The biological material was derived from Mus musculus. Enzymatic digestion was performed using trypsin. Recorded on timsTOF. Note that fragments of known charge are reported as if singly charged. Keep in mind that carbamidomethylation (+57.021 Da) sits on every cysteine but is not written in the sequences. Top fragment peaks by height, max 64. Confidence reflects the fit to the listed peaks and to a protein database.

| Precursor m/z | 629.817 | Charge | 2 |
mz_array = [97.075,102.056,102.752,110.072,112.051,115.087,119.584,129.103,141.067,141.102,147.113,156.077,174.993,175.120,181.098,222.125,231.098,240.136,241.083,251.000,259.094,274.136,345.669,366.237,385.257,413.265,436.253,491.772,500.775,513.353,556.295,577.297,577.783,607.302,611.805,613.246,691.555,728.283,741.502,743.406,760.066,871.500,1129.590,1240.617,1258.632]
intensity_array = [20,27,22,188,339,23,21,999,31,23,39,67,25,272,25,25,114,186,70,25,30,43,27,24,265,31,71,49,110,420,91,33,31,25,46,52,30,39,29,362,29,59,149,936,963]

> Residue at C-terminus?
R = arginine.

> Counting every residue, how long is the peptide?
A total of 10 residues.

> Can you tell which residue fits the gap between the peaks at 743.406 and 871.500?
Delta = 128.094; match: lysine (K) (residue mass 128.095).

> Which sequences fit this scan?
* EEEKDDKPIR, 0.99

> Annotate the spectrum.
[(1258.632, "parent"), (513.353, "y4"), (743.406, "y6"), (175.120, "y1"), (385.257, "y3"), (1129.590, "y9"), (231.098, "a2"), (500.775, "y8++"), (556.295, "y9-H2O++"), (436.253, "y7++"), (241.083, "b2-H2O"), (871.500, "y7"), (613.246, "b5-H2O"), (491.772, "y8-H2O++"), (728.283, "b6-H2O"), (259.094, "b2"), (102.056, "a1")]

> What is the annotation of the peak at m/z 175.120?
m/z 175.120 is due to y1, that is, the last residue (R), charge 1+.

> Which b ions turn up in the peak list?
b2.

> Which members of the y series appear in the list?
y1, y3, y4, y6, y7, y8 and y9.